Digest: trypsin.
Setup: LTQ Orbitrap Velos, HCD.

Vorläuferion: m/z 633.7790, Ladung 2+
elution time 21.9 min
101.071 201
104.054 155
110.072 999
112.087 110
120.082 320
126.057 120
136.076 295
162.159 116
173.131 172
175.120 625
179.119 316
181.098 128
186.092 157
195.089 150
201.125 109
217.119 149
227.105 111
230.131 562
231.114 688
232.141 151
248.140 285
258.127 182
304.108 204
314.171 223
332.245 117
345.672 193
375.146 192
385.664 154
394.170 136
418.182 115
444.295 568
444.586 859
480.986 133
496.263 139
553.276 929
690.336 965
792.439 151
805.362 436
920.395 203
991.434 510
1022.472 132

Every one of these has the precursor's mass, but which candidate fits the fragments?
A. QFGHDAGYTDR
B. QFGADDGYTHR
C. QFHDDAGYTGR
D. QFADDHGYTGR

It's D: QFADDHGYTGR. Matched fragment ions of the b and y series: 2 for A, 2 for B, 4 for C and 8 for D.

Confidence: very high, 99%
Assigned peaks: y1 = 175.120 | y2 = 232.141 | y5 = 553.276 | y6 = 690.336 | y6^2 = 345.672 | y7 = 805.362 | y8 = 920.395 | y9 = 991.434 | b2-H2O = 258.127 | a1 = 101.071 | a2 = 248.140 | int(HG) = 195.089 | imm. H = 110.072 | imm. R-NH3 = 112.087 | imm. F = 120.082 | imm. Y = 136.076